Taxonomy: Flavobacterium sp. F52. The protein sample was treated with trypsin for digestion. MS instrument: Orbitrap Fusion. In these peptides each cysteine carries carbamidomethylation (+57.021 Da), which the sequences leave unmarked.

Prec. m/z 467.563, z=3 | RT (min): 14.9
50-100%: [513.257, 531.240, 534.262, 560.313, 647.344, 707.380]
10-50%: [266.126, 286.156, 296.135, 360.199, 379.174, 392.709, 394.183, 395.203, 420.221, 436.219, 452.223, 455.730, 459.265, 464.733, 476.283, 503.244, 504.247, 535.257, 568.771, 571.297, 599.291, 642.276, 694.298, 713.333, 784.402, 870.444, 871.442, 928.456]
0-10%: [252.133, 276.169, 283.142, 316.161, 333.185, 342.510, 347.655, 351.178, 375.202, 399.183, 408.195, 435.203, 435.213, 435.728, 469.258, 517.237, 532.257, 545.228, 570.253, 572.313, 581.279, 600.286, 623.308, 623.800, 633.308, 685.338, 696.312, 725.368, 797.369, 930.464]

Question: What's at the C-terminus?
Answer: Arginine, written R.

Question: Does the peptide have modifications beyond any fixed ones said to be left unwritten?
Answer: Negative.

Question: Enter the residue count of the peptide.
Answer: 12 amino acid residues.

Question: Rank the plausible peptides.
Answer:
  HQGAHYFTVGQR (confidence 0.99)

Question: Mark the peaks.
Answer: y6+ (707.38); y5+ (560.31); b5+ (531.24); b4+ (394.18); y4+ (459.27); y8++ (504.25); a5+ (503.24); y3+ (360.20); y7+ (870.44); b6+ (694.30); b2+ (266.13); y11-NH3++ (623.80); b6++ (347.66); y11-H2O++ (623.31); y7++ (435.73)
Probable second peptide in the scan: TGHVGFNEPGSHINSGTR [z=4] - b3+ (296.14); y3+ (333.19); b4+ (395.20); y4+ (420.22); b5+ (452.22); y5+ (534.26); b6+ (599.29); y6+ (647.34); b7+ (713.33); y7+ (784.40); y9+ (928.46)